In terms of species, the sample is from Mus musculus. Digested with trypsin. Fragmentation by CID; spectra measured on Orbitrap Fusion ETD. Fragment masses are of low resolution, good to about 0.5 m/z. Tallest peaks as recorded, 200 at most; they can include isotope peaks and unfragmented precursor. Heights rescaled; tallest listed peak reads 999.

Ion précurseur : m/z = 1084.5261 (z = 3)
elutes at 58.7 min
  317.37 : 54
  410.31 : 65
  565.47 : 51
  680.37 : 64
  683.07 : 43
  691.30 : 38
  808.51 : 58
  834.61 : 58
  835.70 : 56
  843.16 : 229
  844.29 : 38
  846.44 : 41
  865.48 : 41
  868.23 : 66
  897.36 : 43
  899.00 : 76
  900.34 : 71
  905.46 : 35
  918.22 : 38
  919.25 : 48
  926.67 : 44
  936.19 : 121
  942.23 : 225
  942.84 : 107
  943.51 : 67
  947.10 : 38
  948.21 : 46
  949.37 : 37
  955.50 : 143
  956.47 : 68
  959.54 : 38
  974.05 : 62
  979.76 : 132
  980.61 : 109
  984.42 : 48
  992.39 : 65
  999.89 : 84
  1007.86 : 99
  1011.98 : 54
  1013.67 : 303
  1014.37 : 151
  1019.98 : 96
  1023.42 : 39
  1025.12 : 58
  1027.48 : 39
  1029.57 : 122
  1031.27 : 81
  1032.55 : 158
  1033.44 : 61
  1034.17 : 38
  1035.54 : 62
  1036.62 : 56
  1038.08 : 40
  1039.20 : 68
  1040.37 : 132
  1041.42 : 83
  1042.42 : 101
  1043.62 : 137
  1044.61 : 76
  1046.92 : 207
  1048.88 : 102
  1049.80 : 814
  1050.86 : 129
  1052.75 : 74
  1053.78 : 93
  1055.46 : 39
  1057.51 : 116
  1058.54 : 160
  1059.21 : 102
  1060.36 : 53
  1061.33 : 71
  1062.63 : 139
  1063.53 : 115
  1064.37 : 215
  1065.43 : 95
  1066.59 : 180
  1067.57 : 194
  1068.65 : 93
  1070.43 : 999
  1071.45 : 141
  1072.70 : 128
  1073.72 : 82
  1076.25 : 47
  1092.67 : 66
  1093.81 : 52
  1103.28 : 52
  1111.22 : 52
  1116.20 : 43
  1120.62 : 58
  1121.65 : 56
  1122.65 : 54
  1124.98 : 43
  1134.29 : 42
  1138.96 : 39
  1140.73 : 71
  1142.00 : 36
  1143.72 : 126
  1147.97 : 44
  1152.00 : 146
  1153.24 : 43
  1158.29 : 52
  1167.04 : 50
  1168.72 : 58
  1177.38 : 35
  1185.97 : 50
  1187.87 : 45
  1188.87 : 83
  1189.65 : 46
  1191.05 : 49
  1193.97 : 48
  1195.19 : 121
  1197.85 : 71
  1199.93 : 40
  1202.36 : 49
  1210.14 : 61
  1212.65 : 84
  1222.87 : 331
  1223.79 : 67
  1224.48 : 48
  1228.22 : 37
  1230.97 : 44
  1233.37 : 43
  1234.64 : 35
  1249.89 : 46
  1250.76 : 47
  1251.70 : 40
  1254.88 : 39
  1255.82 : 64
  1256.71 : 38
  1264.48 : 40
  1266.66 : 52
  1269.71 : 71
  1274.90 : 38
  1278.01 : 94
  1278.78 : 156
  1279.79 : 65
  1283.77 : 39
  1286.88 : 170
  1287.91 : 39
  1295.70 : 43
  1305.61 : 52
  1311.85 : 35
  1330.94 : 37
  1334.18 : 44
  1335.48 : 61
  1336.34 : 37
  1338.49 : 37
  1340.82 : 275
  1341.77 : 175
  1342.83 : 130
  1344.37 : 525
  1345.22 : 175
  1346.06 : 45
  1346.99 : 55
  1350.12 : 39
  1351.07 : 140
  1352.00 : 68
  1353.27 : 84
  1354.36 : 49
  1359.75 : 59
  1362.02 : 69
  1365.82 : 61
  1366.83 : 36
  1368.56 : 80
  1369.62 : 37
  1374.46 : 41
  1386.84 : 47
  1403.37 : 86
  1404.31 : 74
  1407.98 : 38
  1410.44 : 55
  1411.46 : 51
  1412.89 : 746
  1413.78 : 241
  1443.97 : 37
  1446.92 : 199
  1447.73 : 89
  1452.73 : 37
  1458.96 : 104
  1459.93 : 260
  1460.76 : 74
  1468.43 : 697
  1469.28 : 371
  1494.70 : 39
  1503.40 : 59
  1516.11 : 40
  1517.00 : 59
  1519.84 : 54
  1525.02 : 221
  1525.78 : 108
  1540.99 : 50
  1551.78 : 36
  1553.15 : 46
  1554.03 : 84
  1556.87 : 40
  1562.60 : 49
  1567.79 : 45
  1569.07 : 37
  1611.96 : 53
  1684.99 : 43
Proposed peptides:
1. (+43.01)-AVTLHDQGTTQWADLSSQFYLREEDIGK, probability 0.75
Measured neutral mass: 3250.556 Da
Assigned peaks:
| m/z | ion |
|---|---|
| 680.37 | b6 |
| 808.51 | b7 |
| 843.16 | y14²⁺ |
| 846.44 | y7 |
| 865.48 | b8 |
| 936.19 | y16²⁺ |
| 959.54 | y8 |
| 1013.67 | y26³⁺ |
| 1067.57 | b10 |
| 1068.65 | b10 isotope |
| 1143.72 | y19²⁺ |
| 1222.87 | y21²⁺ |
| 1269.71 | y10 |
| 1286.88 | y22²⁺ |
| 1344.37 | y23²⁺ |
| 1412.89 | y24²⁺ |
| 1452.73 | b13 |
| 1468.43 | b25²⁺ |
| 1525.02 | b26²⁺ |
| 1567.79 | b14 |
| 1684.99 | y14 |